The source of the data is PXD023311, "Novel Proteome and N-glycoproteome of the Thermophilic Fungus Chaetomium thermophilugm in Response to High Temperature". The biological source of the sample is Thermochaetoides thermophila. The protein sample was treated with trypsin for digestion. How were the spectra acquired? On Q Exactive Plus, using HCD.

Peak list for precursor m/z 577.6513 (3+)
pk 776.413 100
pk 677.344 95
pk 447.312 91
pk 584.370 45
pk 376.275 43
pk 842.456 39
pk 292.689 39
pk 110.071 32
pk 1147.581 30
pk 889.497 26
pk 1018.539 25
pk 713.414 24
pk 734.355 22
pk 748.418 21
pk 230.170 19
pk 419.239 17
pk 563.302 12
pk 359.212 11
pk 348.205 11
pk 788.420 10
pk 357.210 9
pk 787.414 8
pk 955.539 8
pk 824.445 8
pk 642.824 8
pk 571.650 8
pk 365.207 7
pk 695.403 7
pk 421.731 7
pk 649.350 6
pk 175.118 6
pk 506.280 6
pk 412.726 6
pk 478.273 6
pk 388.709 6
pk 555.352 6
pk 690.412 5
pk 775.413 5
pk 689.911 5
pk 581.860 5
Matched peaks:
| m/z | ion |
|---|---|
| 110.07 | Imm-H |
| 230.17 | tag ion |
| 292.69 | y(3)^2 |
| 348.21 | y(4)-18^2 |
| 357.21 | y(4)^2 |
| 359.21 | b(1) |
| 376.28 | y(1) |
| 412.73 | y(5)-18^2 |
| 421.73 | y(5)^2 |
| 447.31 | y(2) |
| 478.27 | y(6)^2 |
| 506.28 | b(2) |
| 563.30 | b(3) |
| 571.65 | prec-18^3 |
| 584.37 | y(3) |
| 642.82 | b(9)^2 |
| 649.35 | a(4) |
| 677.34 | b(4) |
| 695.40 | y(4)-18 |
| 713.41 | y(4) |
| 748.42 | a(5) |
| 776.41 | b(5) |
| 824.45 | y(5)-18 |
| 842.46 | y(5) |
| 889.50 | b(6) |
| 955.54 | y(6) |
| 1018.54 | b(7) |
| 1147.58 | b(8) |
Candidate sequences:
1. (tmt)-EFGNVIEEHAK(tmt) | 0.99
Modified residues: a TMT 6/10/11-plex tag on the N-terminus and a TMT 6/10/11-plex tag on K11; Elemental formula: C72[13C]8H125N17[15N]2O23; Precursor error: -4.9 ppm; Matched intensity: 88%; Backbone bonds with an ion: 10 of 10; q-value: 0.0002; From protein: Methionine aminopeptidase (CTHT_0017810, G0S2M9); Observed mass: 1729.932 Da; Order not shown by the fragments: none